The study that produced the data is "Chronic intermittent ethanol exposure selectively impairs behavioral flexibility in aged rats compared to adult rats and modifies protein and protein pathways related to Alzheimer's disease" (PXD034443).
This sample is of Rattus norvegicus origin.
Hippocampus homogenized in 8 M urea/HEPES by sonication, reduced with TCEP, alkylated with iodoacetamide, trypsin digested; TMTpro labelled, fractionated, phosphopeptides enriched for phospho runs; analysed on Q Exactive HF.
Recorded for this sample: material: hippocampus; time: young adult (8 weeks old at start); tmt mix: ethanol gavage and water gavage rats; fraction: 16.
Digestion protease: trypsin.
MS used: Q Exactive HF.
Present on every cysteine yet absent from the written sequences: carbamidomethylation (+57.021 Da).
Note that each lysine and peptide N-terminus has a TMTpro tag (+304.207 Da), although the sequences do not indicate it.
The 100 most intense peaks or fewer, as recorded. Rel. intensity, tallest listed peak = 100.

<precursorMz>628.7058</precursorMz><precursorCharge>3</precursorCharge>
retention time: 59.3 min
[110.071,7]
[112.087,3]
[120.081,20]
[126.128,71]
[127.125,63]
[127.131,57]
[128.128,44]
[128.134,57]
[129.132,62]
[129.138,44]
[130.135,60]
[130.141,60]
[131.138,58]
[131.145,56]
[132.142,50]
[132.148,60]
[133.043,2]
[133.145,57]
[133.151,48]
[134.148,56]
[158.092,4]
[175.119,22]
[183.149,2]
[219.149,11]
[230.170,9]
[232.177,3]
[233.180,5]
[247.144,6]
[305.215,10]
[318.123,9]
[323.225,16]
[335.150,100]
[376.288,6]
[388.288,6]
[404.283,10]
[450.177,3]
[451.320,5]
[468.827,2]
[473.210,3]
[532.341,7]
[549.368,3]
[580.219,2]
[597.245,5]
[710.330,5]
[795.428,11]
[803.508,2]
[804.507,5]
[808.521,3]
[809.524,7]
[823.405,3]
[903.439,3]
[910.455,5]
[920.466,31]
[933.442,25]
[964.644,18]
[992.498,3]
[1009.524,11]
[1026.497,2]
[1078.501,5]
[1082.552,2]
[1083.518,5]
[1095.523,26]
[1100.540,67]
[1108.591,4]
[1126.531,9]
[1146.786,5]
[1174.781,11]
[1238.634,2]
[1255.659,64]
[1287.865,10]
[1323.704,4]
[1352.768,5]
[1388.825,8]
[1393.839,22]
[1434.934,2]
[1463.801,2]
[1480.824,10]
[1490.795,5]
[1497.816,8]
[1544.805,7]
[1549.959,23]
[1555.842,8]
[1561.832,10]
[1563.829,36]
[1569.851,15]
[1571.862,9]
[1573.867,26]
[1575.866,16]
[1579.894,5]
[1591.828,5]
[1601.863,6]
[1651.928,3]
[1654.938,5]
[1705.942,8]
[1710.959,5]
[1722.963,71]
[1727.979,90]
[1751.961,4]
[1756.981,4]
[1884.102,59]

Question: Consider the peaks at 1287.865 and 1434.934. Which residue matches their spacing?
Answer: A residue mass of 147.068, that of phenylalanine (F), matches the observed gap of 147.069.

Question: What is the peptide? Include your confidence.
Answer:
#1 VQKPIIFDCR [0.99]

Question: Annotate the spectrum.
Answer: {"175.12": "y1", "335.15": "y2", "450.18": "y3", "597.25": "y4", "710.33": "y5", "823.41": "y6", "920.47": "y7", "1352.77": "y8", "1480.82": "y9", "404.28": "b1", "532.34": "b2", "964.64": "b3", "1174.78": "b5", "1287.87": "b6", "1434.93": "b7", "1549.96": "b8", "158.09": "y1-NH3", "318.12": "y2-NH3", "580.22": "y4-NH3", "903.44": "y7-NH3", "1463.80": "y9-NH3", "376.29": "a1", "1146.79": "a5", "1884.10": "prec", "112.09": "imm(R-NH3)", "120.08": "imm(F)", "133.04": "imm(C(cam))", "305.22": "whole tag", "126.13": "reporter ion", "127.13": "reporter ion", "127.13": "reporter ion", "128.13": "reporter ion", "128.13": "reporter ion", "129.13": "reporter ion", "129.14": "reporter ion", "130.14": "reporter ion", "130.14": "reporter ion", "131.14": "reporter ion", "131.15": "reporter ion", "132.14": "reporter ion", "132.15": "reporter ion", "133.15": "reporter ion", "133.15": "reporter ion", "134.15": "reporter ion"}

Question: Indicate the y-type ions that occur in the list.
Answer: y1, y2, y3, y4, y5, y6, y7, y8 and y9.